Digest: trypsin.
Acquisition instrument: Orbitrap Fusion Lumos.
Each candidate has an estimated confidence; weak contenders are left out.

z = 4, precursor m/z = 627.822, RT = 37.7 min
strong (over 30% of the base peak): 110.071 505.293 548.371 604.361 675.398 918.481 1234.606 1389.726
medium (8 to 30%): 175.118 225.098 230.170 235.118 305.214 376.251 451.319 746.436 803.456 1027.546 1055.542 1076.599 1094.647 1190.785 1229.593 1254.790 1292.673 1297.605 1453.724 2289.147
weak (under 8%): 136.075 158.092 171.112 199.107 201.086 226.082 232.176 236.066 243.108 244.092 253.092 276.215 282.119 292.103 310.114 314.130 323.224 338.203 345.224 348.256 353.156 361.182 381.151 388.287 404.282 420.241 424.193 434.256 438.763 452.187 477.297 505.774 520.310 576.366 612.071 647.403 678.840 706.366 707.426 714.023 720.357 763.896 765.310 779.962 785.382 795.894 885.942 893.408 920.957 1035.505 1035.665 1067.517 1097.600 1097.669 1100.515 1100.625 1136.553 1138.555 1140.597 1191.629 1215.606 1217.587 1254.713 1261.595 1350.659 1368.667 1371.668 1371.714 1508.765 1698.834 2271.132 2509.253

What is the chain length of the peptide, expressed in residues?
18 amino acid residues.

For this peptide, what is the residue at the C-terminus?
R, arginine.

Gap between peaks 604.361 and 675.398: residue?
Measured gap 71.037 versus residue mass 71.037: a match to alanine (A).

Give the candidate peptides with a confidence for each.
[TMTpro]-AEVAAGDHPTDAEM[Oxidation]K[TMTpro]GER
Chance of being right: 99%

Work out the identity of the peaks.
imm. H (110.071) | y1-NH3 (158.092) | y1 (175.118) | int(AGD) (244.092) | cleaved tag (305.214) | int(GDH) (310.114) | a1 (348.256) | y3 (361.182) | b1 (376.251) | int(AGDH) (381.151) | a2 (477.297) | b2 (505.293) | a3 (576.366) | b3 (604.361) | a4 (647.403) | b4 (675.398) | y9(2+) (678.840) | b12(2+) (720.357) | b5 (746.436) | y11-CH4SO(2+) (763.896) | y11(2+) (795.894) | b6 (803.456) | b7 (918.481) | a8 (1027.546) | b8 (1055.542) | y7-CH4SO (1076.599) | y7 (1140.597) | y8-CH4SO (1191.629) | y9-CH4SO (1292.673) | b11-H2O (1350.659) | b11 (1368.667) | y10-CH4SO (1389.726) | y10 (1453.724) | y13-CH4SO (1698.834)

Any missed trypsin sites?
Cleavage was missed after K15, for a total of 1.

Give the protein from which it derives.
Peptidyl-prolyl cis-trans isomerase FKBP4 (Fkbp4, P30416), residues 427 to 444.